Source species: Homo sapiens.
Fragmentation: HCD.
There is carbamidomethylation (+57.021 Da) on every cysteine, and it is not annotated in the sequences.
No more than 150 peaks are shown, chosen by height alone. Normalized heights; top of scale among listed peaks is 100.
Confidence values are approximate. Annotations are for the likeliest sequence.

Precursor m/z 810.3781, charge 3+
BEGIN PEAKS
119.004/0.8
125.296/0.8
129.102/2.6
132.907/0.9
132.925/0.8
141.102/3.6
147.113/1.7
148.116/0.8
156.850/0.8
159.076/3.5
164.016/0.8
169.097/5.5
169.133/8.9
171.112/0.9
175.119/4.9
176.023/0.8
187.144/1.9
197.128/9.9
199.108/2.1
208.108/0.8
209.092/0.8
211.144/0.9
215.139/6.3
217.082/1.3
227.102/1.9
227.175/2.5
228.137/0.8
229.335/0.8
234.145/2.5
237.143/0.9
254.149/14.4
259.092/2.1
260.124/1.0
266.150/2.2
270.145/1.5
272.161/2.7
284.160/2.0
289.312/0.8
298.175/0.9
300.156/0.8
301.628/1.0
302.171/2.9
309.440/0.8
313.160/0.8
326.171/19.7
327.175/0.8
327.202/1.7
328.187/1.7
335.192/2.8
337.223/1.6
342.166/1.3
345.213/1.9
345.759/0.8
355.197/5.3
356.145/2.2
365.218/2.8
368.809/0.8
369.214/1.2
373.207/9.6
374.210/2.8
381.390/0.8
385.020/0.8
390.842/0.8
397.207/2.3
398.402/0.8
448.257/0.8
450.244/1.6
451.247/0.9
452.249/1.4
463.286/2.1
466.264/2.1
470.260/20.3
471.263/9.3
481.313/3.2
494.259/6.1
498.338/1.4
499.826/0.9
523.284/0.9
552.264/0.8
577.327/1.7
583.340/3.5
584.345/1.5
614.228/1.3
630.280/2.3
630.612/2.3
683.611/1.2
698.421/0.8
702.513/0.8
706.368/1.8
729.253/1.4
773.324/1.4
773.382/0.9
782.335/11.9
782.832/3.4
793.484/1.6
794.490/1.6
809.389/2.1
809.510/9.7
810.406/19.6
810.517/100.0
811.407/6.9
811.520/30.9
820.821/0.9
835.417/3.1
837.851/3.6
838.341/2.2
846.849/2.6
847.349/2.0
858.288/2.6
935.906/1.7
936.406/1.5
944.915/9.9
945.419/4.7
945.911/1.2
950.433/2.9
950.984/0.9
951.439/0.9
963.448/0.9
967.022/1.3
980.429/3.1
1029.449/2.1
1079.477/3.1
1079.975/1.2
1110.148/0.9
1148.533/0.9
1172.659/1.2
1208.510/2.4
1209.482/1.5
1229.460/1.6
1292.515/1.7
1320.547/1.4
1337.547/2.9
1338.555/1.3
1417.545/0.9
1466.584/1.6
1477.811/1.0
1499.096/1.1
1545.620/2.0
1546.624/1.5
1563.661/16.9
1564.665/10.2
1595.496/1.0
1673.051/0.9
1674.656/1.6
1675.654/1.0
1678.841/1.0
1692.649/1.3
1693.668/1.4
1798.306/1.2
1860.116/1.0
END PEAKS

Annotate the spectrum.
* 470.260 = b5
* 326.171 = int. PVE
* 1563.661 = y13
* 254.149 = b3-18
* 782.335 = y13(2+)
* 1564.665 = y13+i
* 197.128 = int. PV
* 944.915 = y16(2+)
* 373.207 = b4
* 471.263 = b5+i
* 169.133 = int. PV-28
* 215.139 = int. LT
* 494.259 = int. PAPVE
* 169.097 = int. PA
* 355.197 = b4-18
* 945.419 = y16(2+)+i
* 837.851 = y14-18(2+)
* 141.102 = int. PA-28
* 159.076 = b2
* 782.832 = y13(2+)+i
* 1079.477 = y9
* 835.417 = y7
* 980.429 = y17(2+)
* 302.171 = int. SLT
* 950.433 = y8
* 1337.547 = y11
* 335.192 = y3
* 365.218 = int. PAPV
* 374.210 = b4+i
* 272.161 = b3
* 846.849 = y14(2+)
* 129.102 = y1-18
* 234.145 = y2
* 1208.510 = y10
* 397.207 = int. APVE
* 356.145 = int. EPE
* 266.150 = int. PAP
* 838.341 = y14-17(2+)
* 463.286 = y4
* 199.108 = int. TP
* 259.092 = int. EE
* 847.349 = y14(2+)+i
* 284.160 = int. SLT-18
* 1545.620 = y13-18
* 187.144 = int. LT-28
* 227.102 = int. EP
* 345.213 = a4
* 706.368 = y6
* 147.113 = y1
* 577.327 = y5
* 935.906 = y16-18(2+)
* 1466.584 = y12
* 270.145 = int. TPA
* 1546.624 = y13-18+i
* 936.406 = y16-18(2+)+i
* 452.249 = b5-18
* 773.324 = y13-18(2+)
* 1320.547 = y11-17
* 729.253 = int. PEEEED
* 614.228 = int. PEEEE
* 1338.555 = y11+i
* 951.439 = y8+i
* 171.112 = int. TP-28
* 523.284 = b6-18
* 552.264 = int. PVEPE
* 209.092 = int. EP-18
* 327.175 = int. PVE+i

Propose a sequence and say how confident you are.
  ASLTPAPVEPEEEEDEENKTSK (0.99)